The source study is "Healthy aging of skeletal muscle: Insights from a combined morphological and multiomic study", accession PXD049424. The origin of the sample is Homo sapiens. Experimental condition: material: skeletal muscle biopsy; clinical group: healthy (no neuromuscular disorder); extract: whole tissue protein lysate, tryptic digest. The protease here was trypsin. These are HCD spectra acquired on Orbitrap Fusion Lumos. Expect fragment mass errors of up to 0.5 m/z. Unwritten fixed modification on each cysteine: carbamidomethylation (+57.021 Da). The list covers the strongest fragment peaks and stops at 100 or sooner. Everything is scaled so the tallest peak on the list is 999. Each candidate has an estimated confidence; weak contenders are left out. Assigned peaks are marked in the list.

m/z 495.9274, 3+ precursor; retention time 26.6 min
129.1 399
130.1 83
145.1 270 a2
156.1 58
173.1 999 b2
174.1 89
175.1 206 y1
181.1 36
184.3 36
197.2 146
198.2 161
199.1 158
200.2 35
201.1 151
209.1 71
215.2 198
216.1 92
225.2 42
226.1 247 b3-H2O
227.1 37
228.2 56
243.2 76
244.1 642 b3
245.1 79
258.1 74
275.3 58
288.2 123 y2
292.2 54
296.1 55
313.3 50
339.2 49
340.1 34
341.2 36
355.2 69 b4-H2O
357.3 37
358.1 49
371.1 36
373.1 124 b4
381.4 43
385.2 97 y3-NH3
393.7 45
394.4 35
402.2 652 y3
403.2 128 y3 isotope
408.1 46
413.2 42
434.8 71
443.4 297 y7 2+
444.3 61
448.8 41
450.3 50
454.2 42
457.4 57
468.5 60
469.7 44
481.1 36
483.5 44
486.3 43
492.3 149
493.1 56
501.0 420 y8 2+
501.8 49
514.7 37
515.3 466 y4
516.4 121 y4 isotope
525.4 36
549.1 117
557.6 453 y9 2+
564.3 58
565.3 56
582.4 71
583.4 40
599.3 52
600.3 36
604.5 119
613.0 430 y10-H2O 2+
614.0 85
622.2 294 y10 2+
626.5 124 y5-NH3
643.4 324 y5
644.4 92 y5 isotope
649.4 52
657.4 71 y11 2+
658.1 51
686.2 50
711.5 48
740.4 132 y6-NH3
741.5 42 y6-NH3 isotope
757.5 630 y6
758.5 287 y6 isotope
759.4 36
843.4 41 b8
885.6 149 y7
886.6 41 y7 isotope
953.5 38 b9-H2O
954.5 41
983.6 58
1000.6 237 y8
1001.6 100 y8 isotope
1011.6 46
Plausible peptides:
1. DGAEIDKNQINIR	firm
Modified residues: none; Calculated monoisotopic mass: 1484.7583 Da; Source protein: Myosin-binding protein C, slow-type (MYBPC1, Q00872); Protein positions: 876-888; Species: Homo sapiens; Observed mass: 1484.760 Da